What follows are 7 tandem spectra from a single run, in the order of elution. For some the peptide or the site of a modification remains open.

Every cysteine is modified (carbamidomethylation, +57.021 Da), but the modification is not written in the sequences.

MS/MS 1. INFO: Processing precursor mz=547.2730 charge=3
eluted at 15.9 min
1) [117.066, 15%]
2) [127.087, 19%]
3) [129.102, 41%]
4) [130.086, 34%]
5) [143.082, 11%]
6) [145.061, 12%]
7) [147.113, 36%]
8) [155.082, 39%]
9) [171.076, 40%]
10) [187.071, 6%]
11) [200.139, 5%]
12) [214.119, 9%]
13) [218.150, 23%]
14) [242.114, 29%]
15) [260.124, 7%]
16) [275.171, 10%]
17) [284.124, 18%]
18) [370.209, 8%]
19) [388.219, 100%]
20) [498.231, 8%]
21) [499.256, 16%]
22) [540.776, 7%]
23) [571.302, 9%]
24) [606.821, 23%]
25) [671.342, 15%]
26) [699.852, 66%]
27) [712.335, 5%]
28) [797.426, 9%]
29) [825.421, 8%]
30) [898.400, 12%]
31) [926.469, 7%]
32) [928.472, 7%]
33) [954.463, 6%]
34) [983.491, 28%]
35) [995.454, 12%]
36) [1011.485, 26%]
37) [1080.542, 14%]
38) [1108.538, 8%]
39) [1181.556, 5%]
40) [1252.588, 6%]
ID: no peptide assigned

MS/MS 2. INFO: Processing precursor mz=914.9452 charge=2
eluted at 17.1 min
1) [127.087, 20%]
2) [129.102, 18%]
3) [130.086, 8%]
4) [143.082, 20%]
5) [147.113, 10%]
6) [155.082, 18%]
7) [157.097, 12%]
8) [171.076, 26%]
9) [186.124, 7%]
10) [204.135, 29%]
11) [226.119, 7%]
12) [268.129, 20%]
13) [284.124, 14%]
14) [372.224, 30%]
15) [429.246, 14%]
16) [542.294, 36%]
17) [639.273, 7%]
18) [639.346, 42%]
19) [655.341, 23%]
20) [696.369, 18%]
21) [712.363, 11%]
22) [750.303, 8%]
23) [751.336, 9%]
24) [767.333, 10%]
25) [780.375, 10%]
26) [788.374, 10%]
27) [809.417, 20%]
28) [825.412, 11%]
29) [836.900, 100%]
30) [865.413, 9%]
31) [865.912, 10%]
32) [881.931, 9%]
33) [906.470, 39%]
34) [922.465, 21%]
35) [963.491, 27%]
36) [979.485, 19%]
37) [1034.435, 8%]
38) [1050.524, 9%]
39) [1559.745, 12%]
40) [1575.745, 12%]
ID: VGPP(ox)GPSGNAGPP(ox)GP(ox)P(ox)GPAGK [outside chance, 35%] / VGPP(ox)GPSGNAGP(ox)P(ox)GPP(ox)GPAGK [outside chance, 25%]
The fragments leave the site open.
Marked peaks (first sequence):
  127.087 internal GP-CO
  129.102 a2+
  130.086 y1-NH3+
  143.082 internal P(ox)G-CO
  147.113 y1+
  155.082 internal GP
  157.097 b2+
  171.076 internal P(ox)G
  186.124 y2-H2O+
  204.135 y2+
  226.119 internal AGP
  268.129 internal GPP(ox)
  284.124 internal P(ox)GP(ox)
  372.224 y4+
  429.246 y5+
  542.294 y6+
  655.341 y7+
  712.363 y8+
  788.374 y18++
  825.412 y9+
  836.900 y19++
  865.413 y20++
  865.912 y20++ isotope
  922.465 y10+
  979.485 y11+
  1050.524 y12+
  1575.745 y18+

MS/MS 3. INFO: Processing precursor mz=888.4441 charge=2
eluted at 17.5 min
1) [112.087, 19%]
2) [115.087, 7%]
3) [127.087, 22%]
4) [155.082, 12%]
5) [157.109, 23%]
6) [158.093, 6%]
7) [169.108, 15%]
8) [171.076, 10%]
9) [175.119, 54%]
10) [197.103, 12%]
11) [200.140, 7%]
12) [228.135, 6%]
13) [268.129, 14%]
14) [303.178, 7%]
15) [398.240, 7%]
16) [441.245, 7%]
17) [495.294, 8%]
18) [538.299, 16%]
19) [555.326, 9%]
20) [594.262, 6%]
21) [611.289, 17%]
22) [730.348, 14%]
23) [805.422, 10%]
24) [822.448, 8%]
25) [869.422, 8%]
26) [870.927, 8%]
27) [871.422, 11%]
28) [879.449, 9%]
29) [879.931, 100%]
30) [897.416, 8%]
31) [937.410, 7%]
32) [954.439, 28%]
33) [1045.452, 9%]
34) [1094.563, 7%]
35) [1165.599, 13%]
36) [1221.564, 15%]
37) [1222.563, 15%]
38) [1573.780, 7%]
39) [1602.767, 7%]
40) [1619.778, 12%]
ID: RGPNGEAGSAGPP(ox)GPP(ox)GLR [outside chance, 35%]
Marked peaks:
  112.087 imm. R-NH3
  127.087 internal GP-CO
  155.082 internal GP
  157.109 y1-H2O+
  158.093 y1-NH3+
  171.076 internal P(ox)G
  175.119 y1+
  197.103 b2-NH3+
  268.129 internal GPP(ox)
  441.245 y4-NH3+
  538.299 y5-NH3+
  555.326 y5+
  594.262 b6-NH3+
  611.289 b6+
  805.422 y8-NH3+
  822.448 y8+
  869.422 a10+
  879.931 precursor-NH3++
  897.416 b10+
  937.410 b11-NH3+
  954.439 b11+
  1094.563 y12+
  1165.599 y13+
  1221.564 b14+
  1222.563 b14+ isotope
  1619.778 y18+

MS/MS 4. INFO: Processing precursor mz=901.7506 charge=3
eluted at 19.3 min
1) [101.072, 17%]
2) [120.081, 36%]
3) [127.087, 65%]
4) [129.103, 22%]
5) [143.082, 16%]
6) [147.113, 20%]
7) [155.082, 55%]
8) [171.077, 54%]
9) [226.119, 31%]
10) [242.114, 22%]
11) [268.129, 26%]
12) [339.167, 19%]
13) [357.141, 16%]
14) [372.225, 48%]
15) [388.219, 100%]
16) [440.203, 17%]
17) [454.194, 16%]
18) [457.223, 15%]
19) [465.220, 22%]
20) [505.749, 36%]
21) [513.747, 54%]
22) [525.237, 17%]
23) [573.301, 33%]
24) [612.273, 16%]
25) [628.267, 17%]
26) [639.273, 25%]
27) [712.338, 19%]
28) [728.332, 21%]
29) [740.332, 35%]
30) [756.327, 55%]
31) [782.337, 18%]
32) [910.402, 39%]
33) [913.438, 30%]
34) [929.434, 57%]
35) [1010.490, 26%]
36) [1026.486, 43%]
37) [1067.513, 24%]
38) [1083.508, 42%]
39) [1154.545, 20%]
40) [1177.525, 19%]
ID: GAP(ox)GDRGEPGPP(ox)GPAGFAGPP(ox)GADGQP(ox)GAK [outside chance, 15%] / GAPGDRGEP(ox)GPP(ox)GPAGFAGPP(ox)GADGQP(ox)GAK [outside chance, 15%]
The fragments leave the site open.
Marked peaks (first sequence):
  101.072 a2+
  120.081 imm. F
  127.087 internal PG-CO
  129.103 y1-H2O+
  143.082 internal P(ox)G-CO
  147.113 y1+
  155.082 internal PG
  171.077 internal P(ox)G
  226.119 internal GPA
  242.114 b3+
  268.129 internal GPP(ox)
  339.167 internal P(ox)GPA
  357.141 internal AP(ox)GD
  388.219 y4+
  454.194 internal PP(ox)GAD
  465.220 y10++
  513.747 y11++
  573.301 y6+
  628.267 internal P(ox)GDRGE
  728.332 a8+
  756.327 b8+
  910.402 b10+
  929.434 y10+
  1026.486 y11+
  1083.508 y12+
  1154.545 y13+
  1177.525 b13+

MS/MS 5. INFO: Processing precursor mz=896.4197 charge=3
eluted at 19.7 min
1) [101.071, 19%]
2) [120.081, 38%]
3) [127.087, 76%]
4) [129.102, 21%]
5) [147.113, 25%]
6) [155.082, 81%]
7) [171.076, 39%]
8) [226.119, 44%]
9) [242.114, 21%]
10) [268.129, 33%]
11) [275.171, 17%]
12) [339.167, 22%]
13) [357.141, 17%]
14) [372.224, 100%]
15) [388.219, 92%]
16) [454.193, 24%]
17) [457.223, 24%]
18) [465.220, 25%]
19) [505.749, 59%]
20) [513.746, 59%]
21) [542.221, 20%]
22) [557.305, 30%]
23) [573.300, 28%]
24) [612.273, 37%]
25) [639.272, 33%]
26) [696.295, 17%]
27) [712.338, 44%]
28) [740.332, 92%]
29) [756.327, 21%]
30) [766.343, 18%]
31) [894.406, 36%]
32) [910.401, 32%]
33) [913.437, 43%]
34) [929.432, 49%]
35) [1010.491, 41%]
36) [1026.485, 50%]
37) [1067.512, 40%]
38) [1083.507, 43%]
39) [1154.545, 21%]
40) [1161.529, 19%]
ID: GAPGDRGEPGPP(ox)GPAGFAGPP(ox)GADGQP(ox)GAK [outside chance, 20%] / GAPGDRGEP(ox)GPPGPAGFAGPP(ox)GADGQP(ox)GAK [outside chance, 10%] / GAP(ox)GDRGEPGPPGPAGFAGPP(ox)GADGQP(ox)GAK [outside chance, 5%]
The fragments leave the site open.
Marked peaks (first sequence):
  101.071 a2+
  120.081 imm. F
  127.087 internal PG-CO
  129.102 y1-H2O+
  147.113 y1+
  155.082 internal PG
  171.076 internal P(ox)G
  226.119 b3+
  242.114 internal QP(ox)
  268.129 internal GPP(ox)
  275.171 y3+
  339.167 internal P(ox)GPA
  357.141 internal P(ox)GAD
  388.219 y4+
  454.193 internal PP(ox)GAD
  465.220 y10++
  513.746 y11++
  542.221 internal P(ox)GADGQ
  573.300 y6+
  612.273 internal PGDRGE
  712.338 a8+
  740.332 b8+
  894.406 b10+
  929.432 y10+
  1026.485 y11+
  1083.507 y12+
  1154.545 y13+
  1161.529 b13+

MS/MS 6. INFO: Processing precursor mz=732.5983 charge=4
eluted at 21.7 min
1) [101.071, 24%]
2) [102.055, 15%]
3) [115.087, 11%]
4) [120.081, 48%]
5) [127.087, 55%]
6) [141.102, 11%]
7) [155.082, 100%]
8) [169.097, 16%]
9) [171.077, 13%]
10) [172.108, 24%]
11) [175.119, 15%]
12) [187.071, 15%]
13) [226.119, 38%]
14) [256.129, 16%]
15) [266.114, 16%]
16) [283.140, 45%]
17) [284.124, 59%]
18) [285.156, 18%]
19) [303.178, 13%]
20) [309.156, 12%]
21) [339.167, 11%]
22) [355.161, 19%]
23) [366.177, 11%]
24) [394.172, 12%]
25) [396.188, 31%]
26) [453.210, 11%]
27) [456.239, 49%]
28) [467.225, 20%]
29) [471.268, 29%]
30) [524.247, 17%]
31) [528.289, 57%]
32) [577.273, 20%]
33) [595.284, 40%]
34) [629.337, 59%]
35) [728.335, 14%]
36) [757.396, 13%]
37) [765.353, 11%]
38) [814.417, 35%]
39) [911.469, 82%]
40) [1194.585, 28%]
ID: no confident match

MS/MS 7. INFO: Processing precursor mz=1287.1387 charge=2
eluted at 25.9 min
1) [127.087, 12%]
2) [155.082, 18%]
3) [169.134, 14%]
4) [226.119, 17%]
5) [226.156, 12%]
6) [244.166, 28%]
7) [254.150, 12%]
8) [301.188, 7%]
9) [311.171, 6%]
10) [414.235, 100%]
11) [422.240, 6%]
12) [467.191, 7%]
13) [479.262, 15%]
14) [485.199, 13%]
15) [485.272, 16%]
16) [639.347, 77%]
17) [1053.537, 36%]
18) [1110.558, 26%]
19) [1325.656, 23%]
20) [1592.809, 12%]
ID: GSDGSVGPVGPAGPIGSAGPP(ox)GFPGAP(ox)GPK [outside chance, 35%]
Marked peaks:
  127.087 internal GP-CO
  155.082 internal GP
  226.119 internal GPA
  226.156 y2-H2O+
  244.166 y2+
  254.150 internal VGP
  301.188 y3+
  311.171 internal GPVG
  414.235 y4+
  422.240 internal PVGPA
  479.262 internal PVGPAG
  485.199 b6-H2O+
  485.272 y5+
  639.347 y7+
  1053.537 y11+
  1110.558 y12+
  1325.656 y15+
  1592.809 y18+

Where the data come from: The sample material stems from Homo sapiens. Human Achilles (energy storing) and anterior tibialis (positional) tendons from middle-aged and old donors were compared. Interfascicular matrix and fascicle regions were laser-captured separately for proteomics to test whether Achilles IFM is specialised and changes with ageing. Sample conditions: material: anterior tibialis tendon; extract: fascicle (laser capture). The peptides result from digestion with trypsin. Measurements were performed with Q Exactive as the instrument.